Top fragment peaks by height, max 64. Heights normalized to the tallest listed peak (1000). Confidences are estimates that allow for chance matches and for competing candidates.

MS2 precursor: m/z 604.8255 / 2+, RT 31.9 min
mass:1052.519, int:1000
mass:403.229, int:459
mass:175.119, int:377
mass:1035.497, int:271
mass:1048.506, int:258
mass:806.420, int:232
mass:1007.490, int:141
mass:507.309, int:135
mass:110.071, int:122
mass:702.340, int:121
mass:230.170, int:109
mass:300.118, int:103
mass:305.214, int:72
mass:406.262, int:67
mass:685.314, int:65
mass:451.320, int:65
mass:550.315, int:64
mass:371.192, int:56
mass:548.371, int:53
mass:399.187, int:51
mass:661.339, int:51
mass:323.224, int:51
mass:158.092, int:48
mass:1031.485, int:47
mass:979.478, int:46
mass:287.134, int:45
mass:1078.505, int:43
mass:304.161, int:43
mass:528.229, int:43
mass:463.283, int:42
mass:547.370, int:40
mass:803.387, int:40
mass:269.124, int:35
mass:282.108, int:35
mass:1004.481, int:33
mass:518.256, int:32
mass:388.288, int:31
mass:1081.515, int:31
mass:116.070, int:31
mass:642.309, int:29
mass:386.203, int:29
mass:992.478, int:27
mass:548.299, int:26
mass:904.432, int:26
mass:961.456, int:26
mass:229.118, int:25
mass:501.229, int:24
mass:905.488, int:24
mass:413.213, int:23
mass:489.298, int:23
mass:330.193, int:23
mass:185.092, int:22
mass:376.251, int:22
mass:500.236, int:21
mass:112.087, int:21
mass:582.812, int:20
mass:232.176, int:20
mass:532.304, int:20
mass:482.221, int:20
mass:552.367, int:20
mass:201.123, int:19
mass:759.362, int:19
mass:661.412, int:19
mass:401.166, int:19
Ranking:
#1 (tmtpro)-TTPSDVER (prob. 0.99)
PTMs: a TMTpro tag on the N-terminus
Monoisotopic mass: 1207.6369 Da
Precursor mass error: -0.4 ppm
Share of listed intensity explained: 41%
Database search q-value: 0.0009
Source protein: StAR-related lipid transfer protein 13 (Stard13, Q923Q2)
Position in protein: 546-553
Stretches of unproven order: P3-S4
Interpreted peaks:
175.119	y1
304.161	y2
403.229	y3
518.256	y4
702.340	y6
803.387	y7
406.262	b1
507.309	b2
806.420	b5
905.488	b6
158.092	y1-NH3
287.134	y2-NH3
386.203	y3-NH3
501.229	y4-NH3
685.314	y6-NH3
489.298	b2-H2O
282.108	int(PSD-H2O)
300.118	int(PSD)
399.187	int(PSDV)
401.166	int(TPSD)
528.229	int(PSDVE)
112.087	imm. R-NH3
305.214	tag ion

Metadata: The sample originates from Mus musculus. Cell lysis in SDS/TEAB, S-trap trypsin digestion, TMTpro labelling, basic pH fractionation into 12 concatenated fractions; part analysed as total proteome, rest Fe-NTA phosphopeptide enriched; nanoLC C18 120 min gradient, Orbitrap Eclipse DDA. Conditions of this sample: material: chondrocytes; extract: total protein (unenriched); fraction: 12. The proteins had been digested by trypsin.